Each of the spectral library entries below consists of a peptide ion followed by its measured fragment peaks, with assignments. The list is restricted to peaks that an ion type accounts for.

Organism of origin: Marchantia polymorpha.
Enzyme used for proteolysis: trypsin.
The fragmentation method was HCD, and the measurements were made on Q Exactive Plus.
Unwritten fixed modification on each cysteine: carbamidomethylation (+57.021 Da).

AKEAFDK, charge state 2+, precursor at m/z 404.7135
(737.382 30) "y6"
(662.318 17) "b6"
(609.287 377) "y5"
(591.277 120) "y5-H2O"
(480.245 113) "y4"
(463.183 28) "int(EAFD)"
(409.207 90) "y3"
(396.204 13) "prec-NH3++"
(369.195 82) "y6++"
(360.682 66) "y6-NH3++"
(329.183 30) "b3"
(311.172 16) "b3-H2O"
(263.102 24) "int(FD)"
(262.140 139) "y2"
(245.112 12) "y2-NH3"
(244.129 18) "y2-H2O"
(201.087 29) "int(EA)"
(200.139 104) "b2"
(183.112 30) "b2-NH3"
(147.113 159) "y1"
(130.086 99) "y1-NH3"
(129.102 1000) "y1-H2O"
(120.081 55) "imm. F"
(101.108 26) "imm. K"
Reliability: secure, 99%